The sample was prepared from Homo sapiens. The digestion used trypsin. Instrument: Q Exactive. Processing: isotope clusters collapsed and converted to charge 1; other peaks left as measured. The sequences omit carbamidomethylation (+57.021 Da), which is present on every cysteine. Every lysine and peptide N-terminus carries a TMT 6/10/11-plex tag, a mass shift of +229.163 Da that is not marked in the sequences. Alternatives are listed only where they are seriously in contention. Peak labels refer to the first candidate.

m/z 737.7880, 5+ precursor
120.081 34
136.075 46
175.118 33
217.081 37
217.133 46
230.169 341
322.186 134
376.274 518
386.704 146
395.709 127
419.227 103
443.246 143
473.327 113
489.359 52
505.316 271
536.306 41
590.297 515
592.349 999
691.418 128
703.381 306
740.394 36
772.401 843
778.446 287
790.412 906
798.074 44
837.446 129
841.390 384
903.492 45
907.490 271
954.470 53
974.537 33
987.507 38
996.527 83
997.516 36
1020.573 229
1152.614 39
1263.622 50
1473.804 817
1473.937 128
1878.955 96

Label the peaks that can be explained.
376.274: y1 +K | 505.316: y2 +E | 592.349: y3 +S | 691.418: y4 +V | 778.446: y5 +S | 907.490: y6 +E | 1020.573: y7 +L | 590.297: b4 | 703.381: b5 +L | 790.412: b6 +S | 903.492: b7 +I | 974.537: b8 +A | 1878.955: b14 | 996.527: b15 2+ +L | 772.401: b6-H2O | 217.081: internal SE | 443.246: internal ILES | 230.169: cleaved tag

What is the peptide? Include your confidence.
ASSDLSIASSEEDKLSQNACILESVSEK
Match probability: 99%
Competing matches: none close